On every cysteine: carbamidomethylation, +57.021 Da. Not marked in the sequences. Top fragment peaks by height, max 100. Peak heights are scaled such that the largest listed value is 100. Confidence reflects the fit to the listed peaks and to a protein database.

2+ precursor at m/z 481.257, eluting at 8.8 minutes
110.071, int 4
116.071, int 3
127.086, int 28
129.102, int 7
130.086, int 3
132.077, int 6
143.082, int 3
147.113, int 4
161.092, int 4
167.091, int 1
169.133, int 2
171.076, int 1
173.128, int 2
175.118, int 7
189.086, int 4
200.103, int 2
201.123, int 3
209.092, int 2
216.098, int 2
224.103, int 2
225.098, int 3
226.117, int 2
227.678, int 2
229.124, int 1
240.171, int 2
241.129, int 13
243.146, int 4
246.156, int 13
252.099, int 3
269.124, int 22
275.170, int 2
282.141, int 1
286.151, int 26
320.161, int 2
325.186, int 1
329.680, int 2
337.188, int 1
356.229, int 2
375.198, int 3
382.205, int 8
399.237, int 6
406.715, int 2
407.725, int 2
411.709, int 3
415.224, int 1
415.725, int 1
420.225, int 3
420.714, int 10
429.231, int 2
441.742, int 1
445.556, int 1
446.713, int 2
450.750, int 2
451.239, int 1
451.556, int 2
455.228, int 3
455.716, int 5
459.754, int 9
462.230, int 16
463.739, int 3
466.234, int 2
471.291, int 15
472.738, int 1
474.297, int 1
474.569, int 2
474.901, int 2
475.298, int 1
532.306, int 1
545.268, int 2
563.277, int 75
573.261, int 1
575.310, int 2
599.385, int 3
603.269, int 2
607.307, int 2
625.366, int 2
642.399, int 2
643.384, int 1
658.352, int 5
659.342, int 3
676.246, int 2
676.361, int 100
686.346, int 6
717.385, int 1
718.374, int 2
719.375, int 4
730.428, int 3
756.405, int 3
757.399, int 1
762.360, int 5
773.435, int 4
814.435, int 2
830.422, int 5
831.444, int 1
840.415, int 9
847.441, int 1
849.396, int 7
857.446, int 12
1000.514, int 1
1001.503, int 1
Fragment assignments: y1 +R at 175.118, y2 +A at 246.156, y3 +E at 375.198, y4 +S at 462.230, y5 +T at 563.277, y5^2+ at 282.141, y6 +L at 676.361, b2 +NK(carb) at 286.151, b3 +L at 399.237, y5-18 at 545.268, y6-18 at 658.352, y6-18^2+ at 329.680, y7-17^2+ at 415.725, b2-17 at 269.124, b3-17 at 382.205, precursor-17^2+ at 472.738, internal TS-28 at 161.092, internal TS-18 at 171.076, internal TS at 189.086
Sequence: NK(carb)LTSEAR
Confidence: 90%
Alternatives: none found
Theoretical neutral mass: 960.4989 Da
Matched intensity: 52%
Protein match: Myeloid cell nuclear differentiation antigen (MNDA, P41218)
Location: 120-127
Organism: Homo sapiens
Precursor neutral mass: 960.499 Da
Stretches of unproven order: N1-K2

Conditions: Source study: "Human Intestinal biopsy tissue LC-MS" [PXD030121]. Derived from Homo sapiens. Biopsy ground in liquid nitrogen, TCA/acetone precipitation, urea solubilisation, reduction/alkylation, trypsin digestion; EASY-nLC 1200 nanoflow LC, Orbitrap Exploris 480, label-free. For digestion, trypsin was used. Peptides were fragmented with HCD and the spectra were recorded on Orbitrap Exploris 480.